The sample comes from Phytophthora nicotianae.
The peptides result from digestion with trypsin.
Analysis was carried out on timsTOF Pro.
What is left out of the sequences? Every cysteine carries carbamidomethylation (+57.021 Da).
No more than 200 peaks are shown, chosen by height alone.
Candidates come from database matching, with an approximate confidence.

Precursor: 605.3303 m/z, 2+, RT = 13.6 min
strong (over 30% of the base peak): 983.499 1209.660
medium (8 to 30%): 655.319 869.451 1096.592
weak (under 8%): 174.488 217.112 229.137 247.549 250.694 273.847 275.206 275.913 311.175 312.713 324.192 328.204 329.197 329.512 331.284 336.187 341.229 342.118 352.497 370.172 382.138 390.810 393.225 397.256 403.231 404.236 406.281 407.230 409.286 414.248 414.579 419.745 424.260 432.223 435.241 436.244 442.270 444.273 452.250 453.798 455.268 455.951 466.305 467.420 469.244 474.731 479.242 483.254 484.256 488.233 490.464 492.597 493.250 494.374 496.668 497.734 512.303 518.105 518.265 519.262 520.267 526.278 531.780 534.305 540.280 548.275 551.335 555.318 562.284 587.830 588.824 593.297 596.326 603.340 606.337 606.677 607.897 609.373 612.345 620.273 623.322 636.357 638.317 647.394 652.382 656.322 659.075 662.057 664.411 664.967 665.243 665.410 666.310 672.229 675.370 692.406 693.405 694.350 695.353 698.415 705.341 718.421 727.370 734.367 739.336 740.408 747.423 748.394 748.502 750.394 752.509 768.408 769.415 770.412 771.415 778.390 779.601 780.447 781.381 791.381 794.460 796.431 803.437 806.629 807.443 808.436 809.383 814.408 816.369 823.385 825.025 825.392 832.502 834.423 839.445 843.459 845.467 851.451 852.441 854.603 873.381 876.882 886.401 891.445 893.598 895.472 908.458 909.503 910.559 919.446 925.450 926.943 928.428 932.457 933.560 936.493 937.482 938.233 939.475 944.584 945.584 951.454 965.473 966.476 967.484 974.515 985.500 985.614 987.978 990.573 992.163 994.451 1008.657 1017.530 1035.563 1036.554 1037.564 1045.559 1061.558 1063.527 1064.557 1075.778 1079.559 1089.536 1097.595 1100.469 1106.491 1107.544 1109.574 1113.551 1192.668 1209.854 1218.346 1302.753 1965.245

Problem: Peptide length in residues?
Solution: 10 residues in total.

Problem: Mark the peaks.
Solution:
983.499	y8
1096.592	y9
655.319	y5
869.451	y7
768.408	y6
518.265	y4
442.270	b4
692.406	b6
936.493	b8
596.326	prec-H2O++
403.231	y3
540.280	y9-NH3++
807.443	b7
656.322	y5 isotope
483.254	y8-H2O++
1097.595	y9 isotope
965.473	y8-H2O
424.260	b4-H2O
966.476	y8-H2O isotope
852.441	y7-NH3
404.236	y3 isotope
382.138	internal HDE
1035.563	b9
919.446	b8-NH3
1017.530	b9-H2O
769.415	y6 isotope
851.451	y7-H2O
750.394	y6-H2O
693.405	b6 isotope
1079.559	y9-NH3
324.192	b3-NH3

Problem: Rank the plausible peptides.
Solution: ILNTLHDEVR
ID confidence: confident